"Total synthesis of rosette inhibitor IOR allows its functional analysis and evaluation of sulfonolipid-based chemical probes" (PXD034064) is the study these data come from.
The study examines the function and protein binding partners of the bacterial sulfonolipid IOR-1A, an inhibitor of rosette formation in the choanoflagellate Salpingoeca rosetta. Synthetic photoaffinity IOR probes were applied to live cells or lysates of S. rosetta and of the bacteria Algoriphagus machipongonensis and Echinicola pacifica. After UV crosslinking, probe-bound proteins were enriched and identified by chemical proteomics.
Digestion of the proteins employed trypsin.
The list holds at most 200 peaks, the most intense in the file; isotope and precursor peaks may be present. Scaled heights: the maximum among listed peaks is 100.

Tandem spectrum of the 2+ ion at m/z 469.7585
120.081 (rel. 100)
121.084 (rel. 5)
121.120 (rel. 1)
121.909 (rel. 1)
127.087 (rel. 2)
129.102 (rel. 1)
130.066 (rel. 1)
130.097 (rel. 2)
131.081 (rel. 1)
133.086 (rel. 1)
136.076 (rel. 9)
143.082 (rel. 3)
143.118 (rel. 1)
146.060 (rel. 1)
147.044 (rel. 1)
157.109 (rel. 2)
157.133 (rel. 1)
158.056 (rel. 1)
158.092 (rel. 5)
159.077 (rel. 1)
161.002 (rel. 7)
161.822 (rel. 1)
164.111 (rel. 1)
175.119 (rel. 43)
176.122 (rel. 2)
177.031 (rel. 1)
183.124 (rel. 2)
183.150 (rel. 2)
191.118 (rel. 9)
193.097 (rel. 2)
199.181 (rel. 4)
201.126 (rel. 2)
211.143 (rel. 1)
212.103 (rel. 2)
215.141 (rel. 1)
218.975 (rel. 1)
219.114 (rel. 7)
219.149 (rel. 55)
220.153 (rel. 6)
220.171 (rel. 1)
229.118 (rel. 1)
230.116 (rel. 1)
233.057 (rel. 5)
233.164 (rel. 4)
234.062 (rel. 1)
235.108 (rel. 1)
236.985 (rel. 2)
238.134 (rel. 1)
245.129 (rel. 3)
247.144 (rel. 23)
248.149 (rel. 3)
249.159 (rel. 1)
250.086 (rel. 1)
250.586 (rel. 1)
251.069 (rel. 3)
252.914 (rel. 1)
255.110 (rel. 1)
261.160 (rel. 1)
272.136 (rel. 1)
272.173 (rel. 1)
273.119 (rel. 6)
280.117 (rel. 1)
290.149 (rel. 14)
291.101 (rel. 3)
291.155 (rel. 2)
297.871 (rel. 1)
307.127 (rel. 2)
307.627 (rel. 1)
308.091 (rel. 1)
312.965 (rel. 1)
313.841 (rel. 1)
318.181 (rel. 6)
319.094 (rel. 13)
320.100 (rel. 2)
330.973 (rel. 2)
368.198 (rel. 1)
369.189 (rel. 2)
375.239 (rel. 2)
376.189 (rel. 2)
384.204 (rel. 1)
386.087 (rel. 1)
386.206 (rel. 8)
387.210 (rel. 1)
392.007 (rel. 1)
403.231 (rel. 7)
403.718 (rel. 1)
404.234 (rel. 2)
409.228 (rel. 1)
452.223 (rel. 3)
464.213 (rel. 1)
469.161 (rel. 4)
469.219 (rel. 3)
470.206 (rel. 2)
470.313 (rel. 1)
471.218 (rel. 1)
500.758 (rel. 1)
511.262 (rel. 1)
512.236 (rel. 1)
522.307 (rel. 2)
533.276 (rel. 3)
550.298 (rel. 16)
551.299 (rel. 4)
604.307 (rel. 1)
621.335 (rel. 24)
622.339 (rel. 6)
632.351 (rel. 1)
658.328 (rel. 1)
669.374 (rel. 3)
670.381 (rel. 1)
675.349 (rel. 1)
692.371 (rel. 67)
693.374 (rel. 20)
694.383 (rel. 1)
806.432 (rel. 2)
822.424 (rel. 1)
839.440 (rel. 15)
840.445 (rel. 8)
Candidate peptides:
1. VFAAFLDR | 99%
Modified residues: none; Precursor mass error: +0.3 ppm; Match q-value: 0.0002; Source protein: DNA helicase (PTSG_00622, F2TX04); Protein's organism: Salpingoeca rosetta; Precursor neutral mass: 937.502 Da
Matched peaks: 120.08 F immonium, 121.08 F immonium M+1, 143.08 internal AA, 157.11 y1-H2O, 158.09 y1-NH3, 175.12 y1, 176.12 y1 M+1, 191.12 internal FA-CO, 219.11 internal FA, 219.15 a2, 220.15 a2 M+1, 229.12 internal LD, 233.16 internal FL-CO, 247.14 b2, 248.15 b2 M+1, 261.16 internal FL, 272.14 y2-H2O, 273.12 y2-NH3, 290.15 y2, 291.16 y2 M+1, 318.18 b3, 376.19 internal FLD, 386.21 y3-NH3, 387.21 y3-NH3 M+1, 403.23 y3, 404.23 y3 M+1, 533.28 y4-NH3, 550.30 y4, 551.30 y4 M+1, 604.31 y5-NH3, 621.34 y5, 622.34 y5 M+1, 675.35 y6-NH3, 692.37 y6, 693.37 y6 M+1, 694.38 y6 M+2, 839.44 y7, 840.45 y7 M+1